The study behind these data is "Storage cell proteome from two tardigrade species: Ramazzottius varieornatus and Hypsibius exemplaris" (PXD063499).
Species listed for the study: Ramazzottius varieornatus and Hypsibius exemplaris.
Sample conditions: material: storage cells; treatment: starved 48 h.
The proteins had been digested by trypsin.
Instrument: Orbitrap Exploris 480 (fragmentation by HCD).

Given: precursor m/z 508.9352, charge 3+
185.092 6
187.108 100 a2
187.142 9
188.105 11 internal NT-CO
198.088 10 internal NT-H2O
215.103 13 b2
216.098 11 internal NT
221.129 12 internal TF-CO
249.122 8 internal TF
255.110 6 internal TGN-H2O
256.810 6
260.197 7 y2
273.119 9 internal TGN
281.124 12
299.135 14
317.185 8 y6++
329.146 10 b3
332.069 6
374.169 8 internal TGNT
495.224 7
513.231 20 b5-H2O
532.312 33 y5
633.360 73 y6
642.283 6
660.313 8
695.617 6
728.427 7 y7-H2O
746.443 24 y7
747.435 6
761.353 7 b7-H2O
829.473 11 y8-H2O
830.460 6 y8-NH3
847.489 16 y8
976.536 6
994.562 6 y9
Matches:
#1 DVNTTFTLTGNTLK - 0.99
Molecular formula: C66H109N17O24; Calculated mass: 1523.7831 Da; Mass error: +0.4 ppm; Matched intensity: 82%; Bond coverage: 8 of 13; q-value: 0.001; From protein: FABP5 (RvY_15380, A0A1D1VUR4); Residues: 142-155; Precursor neutral mass: 1523.784 Da; Order not fixed by the main ion series: D1-V2, G10-T12, L13-K14